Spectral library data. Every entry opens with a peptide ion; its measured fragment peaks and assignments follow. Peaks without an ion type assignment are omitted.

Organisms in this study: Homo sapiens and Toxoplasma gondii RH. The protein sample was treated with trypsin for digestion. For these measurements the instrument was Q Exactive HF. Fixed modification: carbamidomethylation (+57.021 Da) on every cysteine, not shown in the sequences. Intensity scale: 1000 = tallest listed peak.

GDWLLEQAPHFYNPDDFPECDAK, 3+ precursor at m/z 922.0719
* 159.092/170 (immonium W)
* 235.120/56 (int(PH))
* 341.125/82 (b(3)-18)
* 359.135/202 (b(3))
* 444.224/46 (a(4))
* 472.223/103 (b(4))
* 493.209/117 (y(4))
* 502.161/75 (int(PECD))
* 573.198/33 (int(PECDA))
* 585.309/37 (b(5))
* 659.293/111 (int(PHFYN))
* 714.344/46 (b(6))
* 719.305/706 (y(6))
* 786.359/71 (b(13)^2+)
* 866.375/484 (y(7))
* 877.867/49 (y(14)^2+)
* 926.385/260 (y(15)^2+)
* 981.411/174 (y(8))
* 1147.012/286 (y(19)^2+)
* 1193.475/1000 (y(10))
* 1307.527/250 (y(11))
* 1470.586/408 (y(12))
Confidence in the match: very high

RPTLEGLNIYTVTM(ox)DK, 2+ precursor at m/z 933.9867
* 129.103/18 (y(1)-18)
* 136.076/20 (immonium Y)
* 147.113/14 (y(1))
* 262.139/25 (y(2))
* 345.178/16 (y(3)-64)
* 391.195/12 (int(NIY))
* 409.171/12 (y(3))
* 441.245/40 (b(8)^2+)
* 446.223/73 (y(4)-64)
* 497.791/49 (b(9)^2+)
* 504.280/21 (int(LNIY))
* 510.222/75 (y(4))
* 545.296/30 (y(5)-64)
* 597.340/34 (b(5))
* 609.292/19 (y(5))
* 621.337/33 (b(11)-17^2+)
* 646.338/26 (y(6)-64)
* 881.487/203 (b(8))
* 901.988/1000 (parent-64^2+)
* 994.573/248 (b(9))
* 1157.623/272 (b(10))
* 1329.752/223 (a(12))
* 1357.752/272 (b(12))
Confidence in the match: very high